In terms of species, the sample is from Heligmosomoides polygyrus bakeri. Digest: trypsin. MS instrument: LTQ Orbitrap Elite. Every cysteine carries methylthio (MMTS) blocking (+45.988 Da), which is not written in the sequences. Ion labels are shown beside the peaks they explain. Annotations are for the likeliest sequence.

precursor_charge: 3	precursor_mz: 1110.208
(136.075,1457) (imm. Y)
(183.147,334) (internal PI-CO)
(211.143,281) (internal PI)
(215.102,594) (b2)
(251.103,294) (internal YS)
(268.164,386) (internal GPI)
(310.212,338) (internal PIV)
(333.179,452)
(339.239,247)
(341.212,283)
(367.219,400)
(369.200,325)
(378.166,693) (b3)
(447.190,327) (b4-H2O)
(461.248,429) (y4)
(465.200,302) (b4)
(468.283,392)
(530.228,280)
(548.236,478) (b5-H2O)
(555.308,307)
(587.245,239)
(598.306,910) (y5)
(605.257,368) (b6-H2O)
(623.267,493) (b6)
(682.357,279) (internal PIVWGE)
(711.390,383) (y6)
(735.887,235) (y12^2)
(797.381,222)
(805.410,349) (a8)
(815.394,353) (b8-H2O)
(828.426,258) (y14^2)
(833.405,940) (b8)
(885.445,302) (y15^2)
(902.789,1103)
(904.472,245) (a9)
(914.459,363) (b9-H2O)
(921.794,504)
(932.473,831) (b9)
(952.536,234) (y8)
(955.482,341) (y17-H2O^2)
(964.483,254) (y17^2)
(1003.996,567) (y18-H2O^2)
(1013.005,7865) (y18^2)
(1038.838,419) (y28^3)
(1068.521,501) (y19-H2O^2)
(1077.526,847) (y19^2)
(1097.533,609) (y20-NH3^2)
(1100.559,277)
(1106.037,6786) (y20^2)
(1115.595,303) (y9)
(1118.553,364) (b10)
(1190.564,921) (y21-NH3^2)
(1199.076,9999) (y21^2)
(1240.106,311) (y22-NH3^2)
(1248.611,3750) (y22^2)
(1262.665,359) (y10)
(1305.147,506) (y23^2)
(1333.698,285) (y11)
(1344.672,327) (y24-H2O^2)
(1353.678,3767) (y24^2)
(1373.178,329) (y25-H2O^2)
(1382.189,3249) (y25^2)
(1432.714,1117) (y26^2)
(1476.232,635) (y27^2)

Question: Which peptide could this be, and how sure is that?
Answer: VDYSTGPIVWGEPGTNGQHAFYQLIHQGTR (confidence 0.99)